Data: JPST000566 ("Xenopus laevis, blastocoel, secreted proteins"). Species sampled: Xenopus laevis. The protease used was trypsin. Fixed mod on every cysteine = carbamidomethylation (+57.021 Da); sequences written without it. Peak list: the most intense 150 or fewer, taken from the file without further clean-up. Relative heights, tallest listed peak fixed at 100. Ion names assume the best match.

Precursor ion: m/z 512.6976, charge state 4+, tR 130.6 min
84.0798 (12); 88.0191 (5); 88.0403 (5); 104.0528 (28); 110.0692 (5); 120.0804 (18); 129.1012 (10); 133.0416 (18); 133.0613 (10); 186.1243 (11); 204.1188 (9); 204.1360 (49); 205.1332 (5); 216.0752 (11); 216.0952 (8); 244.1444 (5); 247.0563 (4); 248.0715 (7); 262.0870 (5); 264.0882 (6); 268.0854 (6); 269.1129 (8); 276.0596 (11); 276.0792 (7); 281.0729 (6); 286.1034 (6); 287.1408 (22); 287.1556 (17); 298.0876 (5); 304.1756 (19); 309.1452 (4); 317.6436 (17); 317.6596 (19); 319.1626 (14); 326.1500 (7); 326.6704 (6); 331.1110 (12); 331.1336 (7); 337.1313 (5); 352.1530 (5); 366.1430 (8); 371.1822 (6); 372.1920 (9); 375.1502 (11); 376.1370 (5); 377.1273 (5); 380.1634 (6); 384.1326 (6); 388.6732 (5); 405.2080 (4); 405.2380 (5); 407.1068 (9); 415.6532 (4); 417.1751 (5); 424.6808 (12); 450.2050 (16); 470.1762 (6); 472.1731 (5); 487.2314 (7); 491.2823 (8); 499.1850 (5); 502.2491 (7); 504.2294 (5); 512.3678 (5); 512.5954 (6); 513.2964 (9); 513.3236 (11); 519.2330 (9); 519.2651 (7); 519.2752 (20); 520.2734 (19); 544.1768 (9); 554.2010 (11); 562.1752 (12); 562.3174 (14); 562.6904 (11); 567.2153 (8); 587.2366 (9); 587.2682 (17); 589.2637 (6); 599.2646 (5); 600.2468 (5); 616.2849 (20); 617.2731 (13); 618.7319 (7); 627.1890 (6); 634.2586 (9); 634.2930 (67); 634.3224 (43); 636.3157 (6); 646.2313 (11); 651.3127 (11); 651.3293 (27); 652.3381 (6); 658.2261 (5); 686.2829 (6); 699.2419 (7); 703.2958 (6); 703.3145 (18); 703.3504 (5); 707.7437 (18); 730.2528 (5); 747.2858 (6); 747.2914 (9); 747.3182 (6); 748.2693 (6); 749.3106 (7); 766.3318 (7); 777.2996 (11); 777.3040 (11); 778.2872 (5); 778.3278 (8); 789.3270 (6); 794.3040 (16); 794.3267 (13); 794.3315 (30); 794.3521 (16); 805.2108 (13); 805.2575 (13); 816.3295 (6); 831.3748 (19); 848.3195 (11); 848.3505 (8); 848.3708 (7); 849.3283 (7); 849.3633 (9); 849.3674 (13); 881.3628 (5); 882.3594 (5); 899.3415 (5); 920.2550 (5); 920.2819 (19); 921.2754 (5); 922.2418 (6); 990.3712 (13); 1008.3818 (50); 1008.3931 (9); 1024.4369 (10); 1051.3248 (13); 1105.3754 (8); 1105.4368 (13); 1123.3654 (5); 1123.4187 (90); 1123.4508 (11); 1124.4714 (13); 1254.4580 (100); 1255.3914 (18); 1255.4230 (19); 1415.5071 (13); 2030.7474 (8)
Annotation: y2+ (204.1360) | y3+ (319.1626) | y4+ (450.2050) | y5+ (587.2682) | y6+ (747.2914) | y7+ (848.3505) | y7++ (424.6808) | y8+ (1008.3818) | y9+ (1123.4187) | y9+++ (375.1502) | y10+ (1254.4580) | y11++ (707.7437) | y11+++ (472.1731) | y15+++ (634.2586) | b2+ (304.1756) | b3+ (405.2380) | b4+ (519.2651) | b5+ (634.2930) | b5++ (317.6436) | b6+ (794.3267) | y1-H2O+ (129.1012) | y2-H2O+ (186.1243) | y6-NH3+ (730.2528) | y8-H2O+ (990.3712) | y9-H2O+ (1105.3754) | y10-H2O++ (618.7319) | y11-NH3++ (699.2419) | b2-NH3+ (287.1556) | b4-NH3+ (502.2491) | b5-H2O+ (616.2849) | b5-NH3+ (617.2731) | b5-NH3++ (309.1452) | b6-NH3+ (777.2996) | b6-H2O++ (388.6732) | a4+ (491.2823) | a6+ (766.3318) | internal TN (216.0952) | internal CT (262.0870) | internal HM (269.1129) | internal TND (331.1336) | internal HMD (384.1326) | internal DCM (407.1068) | internal RTND (487.2314) | internal CHMD (544.1768) | immonium K-NH3 (84.0798) | immonium D (88.0403) | immonium M (104.0528) | immonium F (120.0804) | immonium C(cam) (133.0416) | y7+ 13C (849.3633)
Best hit: FRTNDCMDCTCHMDGK
Reliability: firm, 99%
Formula: C78H122N26O29S5 | Calculated mass: 2046.7475 Da | Mass error: +6.7 ppm | Measured neutral mass: 2046.761 Da